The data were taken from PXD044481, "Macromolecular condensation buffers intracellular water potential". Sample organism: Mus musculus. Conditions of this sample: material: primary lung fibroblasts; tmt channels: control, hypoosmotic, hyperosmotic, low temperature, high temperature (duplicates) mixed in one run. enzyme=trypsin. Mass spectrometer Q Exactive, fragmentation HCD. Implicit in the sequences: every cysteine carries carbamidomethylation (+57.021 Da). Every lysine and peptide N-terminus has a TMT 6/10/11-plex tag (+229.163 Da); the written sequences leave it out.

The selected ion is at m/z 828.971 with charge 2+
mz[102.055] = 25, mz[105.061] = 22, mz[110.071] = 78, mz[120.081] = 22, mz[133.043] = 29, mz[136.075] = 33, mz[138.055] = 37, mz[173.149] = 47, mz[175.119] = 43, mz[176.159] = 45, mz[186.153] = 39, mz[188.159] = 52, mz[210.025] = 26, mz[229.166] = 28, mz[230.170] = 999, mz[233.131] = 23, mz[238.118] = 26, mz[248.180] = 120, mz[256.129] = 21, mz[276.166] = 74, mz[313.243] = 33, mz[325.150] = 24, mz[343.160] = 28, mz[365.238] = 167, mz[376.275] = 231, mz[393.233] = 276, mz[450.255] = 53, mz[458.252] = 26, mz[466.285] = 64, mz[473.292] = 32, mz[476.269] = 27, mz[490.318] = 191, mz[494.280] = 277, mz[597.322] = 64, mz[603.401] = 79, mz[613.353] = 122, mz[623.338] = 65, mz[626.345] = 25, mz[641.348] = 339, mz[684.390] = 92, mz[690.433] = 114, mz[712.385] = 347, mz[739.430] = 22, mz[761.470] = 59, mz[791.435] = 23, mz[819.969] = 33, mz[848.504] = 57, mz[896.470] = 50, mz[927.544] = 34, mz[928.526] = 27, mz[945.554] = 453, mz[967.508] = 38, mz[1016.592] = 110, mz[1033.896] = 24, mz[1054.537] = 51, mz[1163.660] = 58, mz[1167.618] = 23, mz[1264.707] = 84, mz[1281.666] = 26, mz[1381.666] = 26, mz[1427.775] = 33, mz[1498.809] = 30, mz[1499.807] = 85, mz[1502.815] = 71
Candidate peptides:
- YTFAPSASLNK (confidence 99%)
Backbone bonds with an ion: 10 of 10 | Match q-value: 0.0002 | Source protein: PDZ and LIM domain protein 7 (Pdlim7, Q3TJD7) | Organism: Mus musculus | Precursor neutral mass: 1655.927 Da | Order not fixed by the main ion series: none
What each peak is:
whole tag	230.17
y(7)	945.55
b(4)	712.39
b(3)	641.35
b(2)	494.28
b(1)	393.23
y(1)	376.28
y(2)	490.32
a(1)	365.24
a(3)	613.35
y(4)	690.43
y(8)	1016.59
a(4)	684.39
y(10)	1264.71
y(3)	603.40
b(3)-H2O	623.34
a(2)	466.29
y(5)	761.47
y(9)	1163.66
y(6)	848.50
b(8)	1054.54
b(6)	896.47
b(7)	967.51
y(7)-H2O	927.54
precursor-H2O(2+)	819.97
Y immonium	136.08
y(2)-NH3	473.29
internal PSAS	343.16
b(2)-H2O	476.27
y(7)-NH3	928.53
b(10)	1281.67
internal APS-H2O	238.12
b(9)	1167.62
F immonium	120.08
internal APS	256.13